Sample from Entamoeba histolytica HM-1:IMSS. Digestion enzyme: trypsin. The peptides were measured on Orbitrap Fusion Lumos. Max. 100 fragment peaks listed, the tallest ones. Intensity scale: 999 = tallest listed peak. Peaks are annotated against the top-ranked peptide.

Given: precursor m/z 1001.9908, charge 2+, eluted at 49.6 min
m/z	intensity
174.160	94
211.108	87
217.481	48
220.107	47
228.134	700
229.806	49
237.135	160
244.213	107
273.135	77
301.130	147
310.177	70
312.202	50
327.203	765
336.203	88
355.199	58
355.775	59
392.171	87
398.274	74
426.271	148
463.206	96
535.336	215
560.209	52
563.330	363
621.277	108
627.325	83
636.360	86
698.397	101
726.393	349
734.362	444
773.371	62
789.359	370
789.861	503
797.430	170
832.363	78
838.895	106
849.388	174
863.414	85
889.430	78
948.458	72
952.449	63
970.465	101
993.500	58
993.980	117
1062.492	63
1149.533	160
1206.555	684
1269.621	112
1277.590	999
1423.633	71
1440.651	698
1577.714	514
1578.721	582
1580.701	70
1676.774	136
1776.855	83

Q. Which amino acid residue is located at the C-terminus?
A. Arginine (R).

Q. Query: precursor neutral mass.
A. 2001.967 Da = 2 × (m/z − 1.00728).

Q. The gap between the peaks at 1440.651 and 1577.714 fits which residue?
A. A residue mass of 137.059, that of histidine (H), matches the observed gap of 137.063.

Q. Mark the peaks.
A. y3 (392.17), y4 (463.21), y6 (621.28), y7 (734.36), y8 (849.39), y9 (948.46), y10 (1062.49), y11 (1149.53), y12 (1206.56), y13 (1277.59), y14 (1440.65), y15 (1577.71), y15++ (789.36), y16 (1676.77), y16++ (838.90), y18++ (952.45), b2 (228.13), b3 (327.20), b4 (426.27), b5 (563.33), b6 (726.39), b7 (797.43), b12 (1269.62), y8-NH3 (832.36), y14-NH3 (1423.63), b2-NH3 (211.11), b3-NH3 (310.18), a4 (398.27), a5 (535.34), a6 (698.40), internal-VH (237.14), internal-HY-CO (273.14), internal-HY (301.13), internal-VVH (336.20), y15++ M+1 (789.86), y15 M+1 (1578.72)

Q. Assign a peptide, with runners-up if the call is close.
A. VQVVHYAGSNVDLGTAC(cam)GR
Match probability: 99%
Other candidates: nothing close

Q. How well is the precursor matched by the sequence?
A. The calculated m/z is 1001.9918, so the error is -1.0 ppm.

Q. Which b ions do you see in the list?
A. b2, b3, b4, b5, b6, b7 and b12.

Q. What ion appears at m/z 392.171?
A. m/z 392.171 is y3: the last 3 residues (CGR), charge 1+.